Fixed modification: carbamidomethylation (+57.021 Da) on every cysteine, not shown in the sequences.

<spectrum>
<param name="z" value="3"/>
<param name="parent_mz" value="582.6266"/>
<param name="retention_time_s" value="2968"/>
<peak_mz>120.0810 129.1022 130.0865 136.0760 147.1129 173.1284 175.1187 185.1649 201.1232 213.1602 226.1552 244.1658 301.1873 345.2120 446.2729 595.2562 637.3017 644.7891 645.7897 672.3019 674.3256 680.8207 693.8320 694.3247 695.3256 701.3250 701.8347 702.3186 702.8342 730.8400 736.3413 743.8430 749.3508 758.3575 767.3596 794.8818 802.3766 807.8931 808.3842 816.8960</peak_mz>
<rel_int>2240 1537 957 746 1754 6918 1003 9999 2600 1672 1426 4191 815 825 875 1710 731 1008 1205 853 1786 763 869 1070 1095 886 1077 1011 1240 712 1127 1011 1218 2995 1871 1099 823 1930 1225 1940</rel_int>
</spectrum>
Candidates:
- IVESPYVLSFIDTPK, carrying a calcium ion in place of two protons (+37.947 Da) at an undetermined site (40%)
Observed mass: 1744.858 Da
Peak assignments: 120.0810 -> imm. F, 129.1022 -> y1-H2O+, 130.0865 -> y1-NH3+, 136.0760 -> imm. Y, 147.1129 -> y1+, 173.1284 -> int(LS-CO), 185.1649 -> a2+, 201.1232 -> int(LS), 213.1602 -> b2+, 226.1552 -> y2-H2O+, 244.1658 -> y2+, 345.2120 -> y3+, 693.8320 -> y12-H2O++, 694.3247 -> y12-NH3++, 702.8342 -> y12++, 758.3575 -> y13-H2O++, 767.3596 -> y13++, 807.8931 -> y14-H2O++, 808.3842 -> y14-NH3++, 816.8960 -> y14++

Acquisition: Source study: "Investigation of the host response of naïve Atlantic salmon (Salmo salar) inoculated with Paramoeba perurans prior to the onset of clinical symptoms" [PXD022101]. The sample originates from Salmo salar. Sample details: material: blood serum. Cleaved with trypsin. Instrument = Q Exactive; fragmentation = HCD.